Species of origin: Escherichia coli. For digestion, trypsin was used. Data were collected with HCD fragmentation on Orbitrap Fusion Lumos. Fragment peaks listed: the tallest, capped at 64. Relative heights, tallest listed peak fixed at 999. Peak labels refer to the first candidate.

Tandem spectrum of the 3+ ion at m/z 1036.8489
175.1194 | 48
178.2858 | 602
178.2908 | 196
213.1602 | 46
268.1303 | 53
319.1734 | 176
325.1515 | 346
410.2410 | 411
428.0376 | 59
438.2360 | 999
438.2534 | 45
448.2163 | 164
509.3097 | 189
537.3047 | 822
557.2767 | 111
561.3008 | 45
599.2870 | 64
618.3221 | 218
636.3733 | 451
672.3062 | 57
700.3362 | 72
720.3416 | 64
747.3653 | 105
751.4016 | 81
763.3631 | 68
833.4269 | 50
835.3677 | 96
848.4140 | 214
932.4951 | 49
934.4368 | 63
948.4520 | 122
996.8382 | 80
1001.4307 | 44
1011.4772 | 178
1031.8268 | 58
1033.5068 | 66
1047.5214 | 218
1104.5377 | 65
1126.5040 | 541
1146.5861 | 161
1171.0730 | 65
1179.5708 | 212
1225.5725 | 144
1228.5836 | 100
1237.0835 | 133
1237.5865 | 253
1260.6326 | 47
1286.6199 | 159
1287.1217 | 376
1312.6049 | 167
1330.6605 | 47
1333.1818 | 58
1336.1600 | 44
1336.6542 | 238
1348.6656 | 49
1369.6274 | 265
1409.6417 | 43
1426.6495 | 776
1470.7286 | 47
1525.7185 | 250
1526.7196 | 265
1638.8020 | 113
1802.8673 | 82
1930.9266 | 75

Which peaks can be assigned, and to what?
y1 +R = 175.1194; y3 +GS = 319.1734; y4 +E = 448.2163; y5 +L = 561.3008; y6 +G = 618.3221; y7 +E = 747.3653; y8 +T = 848.4140; y9 +Y = 1011.4772; y10 +D = 1126.5040; y11 +V = 1225.5725; y12 +S = 1312.6049; y13 +G = 1369.6274; y14 +G = 1426.6495; y15 +V = 1525.7185; y15^2 = 763.3631; y16 +L = 1638.8020; y22^2 = 1179.5708; y23^2 +D = 1237.0835; y24^2 +V = 1286.6199; y25^2 +V = 1336.1600; b3 +(pyro)-QGV = 268.1303; b4 +G = 325.1515; b5 +L = 438.2360; b6 +V = 537.3047; b7 +V = 636.3733; b8 +D = 751.4016; b14 = 1470.7286; a5 = 410.2410; a6 = 509.3097; int(LV) = 213.1602; int(PMSLQ) = 557.2767; int(PMSLQY) = 720.3416; y23^2 iso1 = 1237.5865; y24^2 iso1 = 1287.1217; y15 iso1 = 1526.7196

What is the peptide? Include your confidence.
1. (pyro)-QGVGLVVDPMSLQYLVGGSVDYTEGLEGSR - 0.99